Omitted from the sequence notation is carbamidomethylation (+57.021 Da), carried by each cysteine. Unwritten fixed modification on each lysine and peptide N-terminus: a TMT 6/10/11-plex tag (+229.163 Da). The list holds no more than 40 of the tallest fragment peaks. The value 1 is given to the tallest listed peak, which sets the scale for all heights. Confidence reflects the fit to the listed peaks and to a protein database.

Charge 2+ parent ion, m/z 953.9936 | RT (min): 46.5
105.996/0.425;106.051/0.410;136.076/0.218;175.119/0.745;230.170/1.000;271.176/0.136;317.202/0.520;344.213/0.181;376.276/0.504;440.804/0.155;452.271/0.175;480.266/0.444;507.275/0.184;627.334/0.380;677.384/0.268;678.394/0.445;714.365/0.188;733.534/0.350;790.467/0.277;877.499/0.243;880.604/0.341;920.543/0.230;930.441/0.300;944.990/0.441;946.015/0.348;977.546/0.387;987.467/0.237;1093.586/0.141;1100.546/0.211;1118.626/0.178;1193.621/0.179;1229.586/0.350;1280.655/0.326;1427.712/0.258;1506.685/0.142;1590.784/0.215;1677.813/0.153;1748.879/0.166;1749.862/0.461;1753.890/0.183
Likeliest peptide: SYFSSEGIEYNIIR (very high)
Modifications: only the fixed ones; Elemental formula: C84[13C]4H132N19[15N]O27; Share of listed intensity explained: 58%; Bonds covered: 10 of 13; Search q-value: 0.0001; Taxon: Rattus norvegicus; Stretches of unproven order: S5-E6, Y10-N11
Peak assignments: {"136.076": "immonium Y", "175.119": "y(1)+", "230.170": "tag ion", "271.176": "y(2)-NH3+", "317.202": "b(1)+", "452.271": "a(2)+", "480.266": "b(2)+", "627.334": "b(3)+", "678.394": "y(5)+", "714.365": "b(4)+", "930.441": "b(6)+", "944.990": "precursor-H2O++", "977.546": "y(8)+", "987.467": "b(7)+", "1100.546": "b(8)+", "1193.621": "y(10)+", "1229.586": "b(9)+", "1280.655": "y(11)+", "1427.712": "y(12)+", "1506.685": "b(11)+", "1590.784": "y(13)+"}

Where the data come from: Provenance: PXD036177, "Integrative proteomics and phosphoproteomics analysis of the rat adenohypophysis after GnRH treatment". The specimen is from Rattus norvegicus. Enzyme: trypsin. Spectra were acquired by HCD fragmentation; the instrument was Q Exactive HF.